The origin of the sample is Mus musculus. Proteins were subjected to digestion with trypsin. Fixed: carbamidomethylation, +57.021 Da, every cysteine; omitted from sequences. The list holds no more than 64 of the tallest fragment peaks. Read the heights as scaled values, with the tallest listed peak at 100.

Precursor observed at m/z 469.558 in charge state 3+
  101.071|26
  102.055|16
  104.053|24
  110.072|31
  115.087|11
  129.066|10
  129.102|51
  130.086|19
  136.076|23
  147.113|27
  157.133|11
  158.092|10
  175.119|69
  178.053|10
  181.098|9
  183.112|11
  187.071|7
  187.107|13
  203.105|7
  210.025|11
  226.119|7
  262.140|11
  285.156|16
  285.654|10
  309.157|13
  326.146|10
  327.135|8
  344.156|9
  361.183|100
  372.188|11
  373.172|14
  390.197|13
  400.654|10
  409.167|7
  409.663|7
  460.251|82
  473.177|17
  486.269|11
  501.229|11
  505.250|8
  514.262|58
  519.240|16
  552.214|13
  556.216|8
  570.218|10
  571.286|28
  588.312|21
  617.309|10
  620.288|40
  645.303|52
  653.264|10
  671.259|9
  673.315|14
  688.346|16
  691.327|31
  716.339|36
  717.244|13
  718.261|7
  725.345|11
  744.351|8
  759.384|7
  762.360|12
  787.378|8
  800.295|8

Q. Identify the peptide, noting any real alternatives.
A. {"IRDQ[+0.9840]MAATEQDK": "95%"}

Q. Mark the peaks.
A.
b4	514.262
b5	645.303
y1-18	129.102
y5	620.288
b6	716.339
y6	691.327
y1	147.113
Imm-Q	101.071
Imm-M	104.053
y1-17	130.086
y4	519.240
Imm-E	102.055
a6	688.346
y3-17	373.172
y6-18	673.315
y3	390.197
y7	762.360
y3-18	372.188
y4-18	501.229
y2	262.140
a4	486.269
a5	617.309
y7-18	744.351
b7	787.378
a7	759.384

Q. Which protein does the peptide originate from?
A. Sarcoplasmic/endoplasmic reticulum calcium ATPase 1 (Atp2a1, Q8R429), residues 235 to 246.